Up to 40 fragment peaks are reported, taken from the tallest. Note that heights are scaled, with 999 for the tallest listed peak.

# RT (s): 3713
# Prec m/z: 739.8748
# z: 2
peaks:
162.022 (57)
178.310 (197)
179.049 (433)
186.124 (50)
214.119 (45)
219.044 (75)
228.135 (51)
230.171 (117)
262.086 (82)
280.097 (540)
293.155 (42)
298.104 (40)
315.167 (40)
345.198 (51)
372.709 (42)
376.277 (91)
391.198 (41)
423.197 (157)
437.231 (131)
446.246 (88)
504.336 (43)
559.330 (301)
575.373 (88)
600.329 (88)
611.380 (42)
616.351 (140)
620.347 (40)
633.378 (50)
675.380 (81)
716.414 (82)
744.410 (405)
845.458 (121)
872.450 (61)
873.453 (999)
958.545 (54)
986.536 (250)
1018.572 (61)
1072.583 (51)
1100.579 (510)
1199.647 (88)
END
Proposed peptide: (tmt)-DTLGQEINVTC(cam), probability 99%
Mass error: +4.4 ppm | Bond coverage: 10 of 10 | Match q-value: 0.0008 | Source protein: ATP synthase subunit beta, chloroplastic (atpB, P19366) | Protein positions: 53-63 | Neutral mass: 1477.735 Da | Stretches of unproven order: none
Fragment ions: 179.049 is y(1) | 280.097 is y(2) | 345.198 is b(1) | 446.246 is b(2) | 559.330 is b(3) | 616.351 is b(4) | 744.410 is b(5) | 873.453 is b(6) | 986.536 is b(7) | 1100.579 is b(8) | 1199.647 is b(9) | 262.086 is y(2)-H2O | 716.414 is a(5) | 845.458 is a(6) | 958.545 is a(7) | 1072.583 is a(8) | 186.124 is int. NV-CO | 214.119 is int. NV | 228.135 is int. IN | 315.167 is int. NVT | 230.171 is cleaved tag

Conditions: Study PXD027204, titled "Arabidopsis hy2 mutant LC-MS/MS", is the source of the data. Sampled organism(s): Arabidopsis thaliana. Seedlings lysed in urea/SDS buffer, FASP digestion, TMT6 labelling, offline pre-fractionation on Ultimate 3000, nano-LC-MS/MS on Orbitrap Fusion Lumos with EASY-nLC; Proteome Discoverer 2.1 and Scaffold Q+. Experimental condition: strain: Col-4; material: seedlings; genotype: wild type; medium: half-strength Murashige and Skoog, 1% sucrose, agar; fraction: 5. Protease for the digest: trypsin. The peptide ions were fragmented by HCD; the mass spectrometer was Orbitrap Fusion Lumos.